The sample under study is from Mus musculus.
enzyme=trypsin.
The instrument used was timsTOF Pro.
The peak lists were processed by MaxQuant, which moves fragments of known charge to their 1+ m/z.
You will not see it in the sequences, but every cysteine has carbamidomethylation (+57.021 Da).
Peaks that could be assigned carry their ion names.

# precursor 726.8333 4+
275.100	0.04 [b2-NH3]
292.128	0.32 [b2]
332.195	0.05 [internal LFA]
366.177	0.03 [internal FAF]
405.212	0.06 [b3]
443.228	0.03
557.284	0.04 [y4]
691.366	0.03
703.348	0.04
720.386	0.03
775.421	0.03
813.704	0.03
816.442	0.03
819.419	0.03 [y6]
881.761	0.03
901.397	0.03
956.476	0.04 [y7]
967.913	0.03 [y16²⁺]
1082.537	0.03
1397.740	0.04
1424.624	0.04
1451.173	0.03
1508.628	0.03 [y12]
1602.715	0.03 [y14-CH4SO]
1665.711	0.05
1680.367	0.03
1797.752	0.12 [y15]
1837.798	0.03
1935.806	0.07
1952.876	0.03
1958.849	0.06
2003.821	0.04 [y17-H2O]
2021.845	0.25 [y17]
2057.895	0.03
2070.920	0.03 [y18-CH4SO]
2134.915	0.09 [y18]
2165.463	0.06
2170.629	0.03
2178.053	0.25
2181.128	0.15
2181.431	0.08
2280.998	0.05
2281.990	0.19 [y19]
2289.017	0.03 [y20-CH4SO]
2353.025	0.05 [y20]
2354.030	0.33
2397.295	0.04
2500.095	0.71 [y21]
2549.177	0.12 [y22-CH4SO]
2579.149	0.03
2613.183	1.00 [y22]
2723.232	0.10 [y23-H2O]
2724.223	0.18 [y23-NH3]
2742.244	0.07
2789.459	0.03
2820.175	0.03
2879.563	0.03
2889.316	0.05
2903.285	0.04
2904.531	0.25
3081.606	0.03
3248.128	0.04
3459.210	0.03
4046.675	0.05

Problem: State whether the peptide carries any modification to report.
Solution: Yes. The peptide carries the following: oxidation on M15.

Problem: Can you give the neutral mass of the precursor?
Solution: 2903.304 Da, which is the difference m/z − 1.00728 multiplied by 4.

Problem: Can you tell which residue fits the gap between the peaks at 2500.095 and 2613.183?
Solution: Spacing 113.088 -> leucine or isoleucine (L/I), residue mass 113.084.

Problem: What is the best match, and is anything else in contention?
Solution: YQLFAFISHMGTSTM(ox)CGHYVCHIK (confidence 95%)

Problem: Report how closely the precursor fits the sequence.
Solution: A theoretical m/z of 726.8327 puts the error at +0.9 ppm.